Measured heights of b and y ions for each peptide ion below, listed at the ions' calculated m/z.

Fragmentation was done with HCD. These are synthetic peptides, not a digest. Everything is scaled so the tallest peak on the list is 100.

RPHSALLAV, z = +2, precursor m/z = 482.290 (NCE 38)
118.086: 29 "y1"
189.123: 25 "y2"
239.630: 13 "b4²⁺"
254.161: 13 "b2"
275.148: 33 "b5²⁺"
331.690: 19 "b6²⁺"
388.232: 3 "b7²⁺"
391.220: 2 "b3"
478.252: 6 "b4"
549.289: 56 "b5"
662.373: 100 "b6"
775.457: 27 "b7"
846.494: 8 "b8"

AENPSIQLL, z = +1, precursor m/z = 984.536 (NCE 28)
132.102: 7 "y1"
201.087: 6 "b2"
315.130: 45 "b3"
373.245: 18 "y3"
412.183: 7 "b4"
486.329: 6 "y4"
499.215: 31 "b5"
612.299: 55 "b6"
670.413: 100 "y6"
740.357: 65 "b7"
784.456: 12 "y7"
853.441: 61 "b8"

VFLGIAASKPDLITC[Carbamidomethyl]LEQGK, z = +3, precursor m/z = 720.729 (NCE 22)
147.113: 4 "y1"
204.134: 5 "y2"
247.144: 59 "b2"
332.193: 5 "y3"
360.228: 26 "b3"
417.250: 20 "b4"
418.203: 11 "y7²⁺"
461.235: 5 "y4"
474.745: 4 "y8²⁺"
530.334: 26 "b5"
574.320: 7 "y5"
601.371: 13 "b6"
606.853: 5 "b12²⁺"
637.326: 10 "y11²⁺"
663.395: 6 "b13²⁺"
672.408: 6 "b7"
701.374: 13 "y12²⁺"
713.919: 3 "b14²⁺"
734.350: 11 "y6"
744.890: 18 "y13²⁺"
759.440: 3 "b8"
780.409: 40 "y14²⁺"
793.934: 3 "b15²⁺"
815.927: 100 "y15²⁺"
835.398: 24 "y7"
872.469: 19 "y16²⁺"
900.980: 77 "y17²⁺"
948.482: 5 "y8"
957.522: 79 "y18²⁺"
1031.056: 4 "y19²⁺"
1212.699: 4 "b12"
1273.646: 4 "y11"
1325.783: 3 "b13"

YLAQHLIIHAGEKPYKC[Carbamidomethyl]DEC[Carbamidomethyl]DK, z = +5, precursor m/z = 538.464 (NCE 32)
147.113: 54 "y1"
262.140: 12 "y2"
277.155: 30 "b2"
422.170: 15 "y3"
477.686: 14 "y7²⁺"
533.897: 17 "y13³⁺"
551.213: 20 "y4"
579.584: 64 "y14³⁺"
607.744: 42 "y9²⁺"
613.309: 20 "b5"
617.278: 27 "y15³⁺"
654.973: 26 "y16³⁺"
666.240: 19 "y5"
671.792: 25 "y10²⁺"
692.668: 20 "y17³⁺"
738.354: 100 "y18³⁺"
764.824: 33 "y12²⁺"
800.343: 78 "y13²⁺"
826.271: 38 "y6"
868.872: 39 "y14²⁺"
925.414: 18 "y15²⁺"
981.956: 18 "y16²⁺"
1214.482: 15 "y9"

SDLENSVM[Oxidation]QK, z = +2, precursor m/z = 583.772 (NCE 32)
147.113: 11 "y1"
203.066: 55 "b2"
275.171: 18 "y2"
304.657: 1 "y5²⁺"
316.150: 45 "b3"
361.679: 1 "y6²⁺"
422.207: 66 "y3"
426.200: 3 "y7²⁺"
445.193: 13 "b4"
482.742: 6 "y8²⁺"
521.275: 29 "y4"
559.236: 5 "b5"
608.307: 46 "y5"
646.268: 2 "b6"
722.350: 100 "y6"
745.336: 1 "b7"
851.393: 62 "y7"
892.372: 1 "b8"
964.477: 15 "y8"
1020.430: 1 "b9"
1079.504: 1 "y9"

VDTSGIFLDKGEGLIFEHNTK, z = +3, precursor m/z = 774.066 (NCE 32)
147.113: 24 "y1"
215.103: 89 "b2"
248.160: 9 "y2"
316.150: 26 "b3"
362.203: 30 "y3"
388.190: 8 "y6²⁺"
444.732: 12 "y7²⁺"
460.204: 15 "b5"
499.262: 40 "y4"
628.305: 30 "y5"
686.865: 16 "y12²⁺"
720.356: 9 "b7"
744.378: 11 "y13²⁺"
775.373: 100 "y6"
800.920: 18 "y14²⁺"
874.454: 74 "y15²⁺"
888.457: 42 "y7"
930.996: 13 "y16²⁺"
959.507: 34 "y17²⁺"
1001.541: 10 "y8"
1003.023: 31 "y18²⁺"
1053.547: 32 "y19²⁺"
1058.563: 23 "y9"
1111.060: 32 "y20²⁺"
1244.627: 34 "y11"
1319.648: 11 "b13"
1372.722: 10 "y12"
1487.749: 16 "y13"
1600.833: 9 "y14"

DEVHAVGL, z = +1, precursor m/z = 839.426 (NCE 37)
189.123: 4 "y2"
245.077: 31 "b2"
344.145: 7 "b3"
481.204: 100 "b4"
496.288: 8 "y5"
552.241: 50 "b5"
595.356: 2 "y6"
651.310: 5 "b6"

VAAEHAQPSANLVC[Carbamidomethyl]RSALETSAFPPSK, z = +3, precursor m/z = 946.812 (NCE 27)
147.113: 9 "y1"
242.150: 9 "b3"
331.198: 13 "y3"
428.250: 100 "y4"
508.251: 17 "b5"
575.319: 6 "y5"
579.289: 26 "b6"
707.347: 33 "b7"
802.902: 9 "b15²⁺"
938.478: 14 "b18²⁺"
938.983: 7 "y17²⁺"
1066.544: 75 "y20²⁺"
1097.039: 6 "b21²⁺"
1130.573: 22 "y21²⁺"
1132.558: 20 "b22²⁺"
1166.092: 31 "y22²⁺"
1206.092: 45 "b23²⁺"
1234.621: 12 "y23²⁺"

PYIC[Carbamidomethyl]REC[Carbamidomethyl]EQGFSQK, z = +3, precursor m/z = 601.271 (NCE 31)
147.113: 14 "y1"
261.123: 36 "b2"
275.171: 4 "y2"
362.203: 13 "y3"
374.207: 4 "b3"
490.210: 1 "b7²⁺"
509.272: 3 "y4"
554.731: 4 "b8²⁺"
566.293: 12 "y5"
618.760: 6 "b9²⁺"
634.788: 4 "y10²⁺"
647.271: 8 "b10²⁺"
694.352: 5 "y6"
714.803: 34 "y11²⁺"
720.805: 3 "b11²⁺"
764.321: 3 "b12²⁺"
771.345: 100 "y12²⁺"
819.382: 1 "b6"
823.394: 3 "y7"
852.877: 89 "y13²⁺"
983.425: 3 "y8"
1108.455: 4 "b8"
1293.535: 3 "b10"

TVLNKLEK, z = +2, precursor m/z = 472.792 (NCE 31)
147.113: 9 "y1"
201.123: 34 "b2"
276.155: 4 "y2"
314.207: 1 "b3"
316.192: 1 "y5²⁺"
372.734: 12 "y6²⁺"
389.239: 10 "y3"
422.269: 9 "y7²⁺"
428.250: 1 "b4"
517.334: 8 "y4"
556.345: 1 "b5"
631.377: 23 "y5"
669.429: 3 "b6"
744.461: 100 "y6"
798.472: 2 "b7"
843.530: 4 "y7"

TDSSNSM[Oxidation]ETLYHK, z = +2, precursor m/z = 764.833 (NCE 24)
147.113: 7 "y1"
217.082: 17 "b2"
284.172: 19 "y2"
304.114: 8 "b3"
447.235: 17 "y3"
560.319: 11 "y4"
613.280: 12 "y10²⁺"
656.796: 100 "y11²⁺"
661.367: 9 "y5"
714.309: 19 "y12²⁺"
790.409: 8 "y6"
937.445: 12 "y7"
1024.477: 25 "y8"
1138.520: 16 "y9"
1225.552: 10 "y10"
1312.584: 12 "y11"
1382.553: 9 "b12"

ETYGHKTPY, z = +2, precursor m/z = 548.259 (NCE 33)
182.081: 3 "y1"
231.098: 7 "b2"
279.134: 100 "y2"
351.682: 6 "y6²⁺"
380.182: 8 "y3"
409.196: 1 "b7²⁺"
433.214: 15 "y7²⁺"
451.182: 1 "b4"
457.722: 3 "b8²⁺"
483.738: 7 "y8²⁺"
508.277: 7 "y4"
588.241: 5 "b5"
645.336: 5 "y5"
702.357: 9 "y6"
716.336: 10 "b6"
817.384: 13 "b7"
865.420: 6 "y7"
914.437: 1 "b8"
966.468: 1 "y8"